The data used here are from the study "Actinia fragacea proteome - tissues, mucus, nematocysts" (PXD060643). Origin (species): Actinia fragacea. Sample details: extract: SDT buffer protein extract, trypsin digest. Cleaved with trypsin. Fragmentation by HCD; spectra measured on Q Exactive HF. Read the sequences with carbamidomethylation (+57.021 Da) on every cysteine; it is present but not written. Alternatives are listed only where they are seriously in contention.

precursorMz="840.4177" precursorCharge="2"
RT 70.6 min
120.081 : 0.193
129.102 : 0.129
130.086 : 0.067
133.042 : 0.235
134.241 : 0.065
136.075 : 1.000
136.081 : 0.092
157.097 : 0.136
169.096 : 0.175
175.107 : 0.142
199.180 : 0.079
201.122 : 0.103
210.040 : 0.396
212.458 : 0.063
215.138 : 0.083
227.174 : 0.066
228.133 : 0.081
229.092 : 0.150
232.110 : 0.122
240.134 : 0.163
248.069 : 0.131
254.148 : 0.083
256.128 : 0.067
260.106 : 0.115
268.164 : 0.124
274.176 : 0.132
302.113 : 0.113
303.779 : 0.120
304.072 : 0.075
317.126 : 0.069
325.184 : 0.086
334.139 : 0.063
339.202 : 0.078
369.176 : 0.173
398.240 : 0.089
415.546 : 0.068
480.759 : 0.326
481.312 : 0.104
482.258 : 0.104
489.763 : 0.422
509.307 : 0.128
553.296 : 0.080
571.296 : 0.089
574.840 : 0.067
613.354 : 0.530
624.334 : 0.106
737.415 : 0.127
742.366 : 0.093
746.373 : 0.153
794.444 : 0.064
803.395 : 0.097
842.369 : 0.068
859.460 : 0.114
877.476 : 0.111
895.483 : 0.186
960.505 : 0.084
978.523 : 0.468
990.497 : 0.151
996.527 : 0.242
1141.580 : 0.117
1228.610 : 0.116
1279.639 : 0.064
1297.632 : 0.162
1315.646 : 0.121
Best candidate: APAVGIDLGTTYSCVGV (confident)
Calculated mass: 1678.8236 Da
Precursor mass error: -1.7 ppm
Bond coverage: 11 of 16
Protein: Heat shock cognate 71 kDa protein (LOC116288647, A0A6P8HFH9)
Neutral mass: 1678.821 Da
Peptide ends: one end was not made by the enzyme
Identified fragments:
| m/z | ion |
|---|---|
| 175.11 | y2 +GV |
| 274.18 | y3 +V |
| 169.10 | b2 +AP |
| 240.13 | b3 +A |
| 339.20 | b4 +V |
| 509.31 | b6 +GI |
| 624.33 | b7 +D |
| 737.42 | b8 +L |
| 794.44 | b9 +G |
| 895.48 | b10 +T |
| 996.53 | b11 +T |
| 157.10 | y2-H2O |
| 877.48 | b10-H2O |
| 978.52 | b11-H2O |
| 1141.58 | b12-H2O |
| 1228.61 | b13-H2O |
| 481.31 | a6 |
| 228.13 | AVG internal |
| 268.16 | PAV internal |
| 317.13 | CVG internal |
| 325.18 | PAVG internal |
| 553.30 | PAVGID internal |
| 133.04 | imm. C(cam) |
| 136.08 | imm. Y |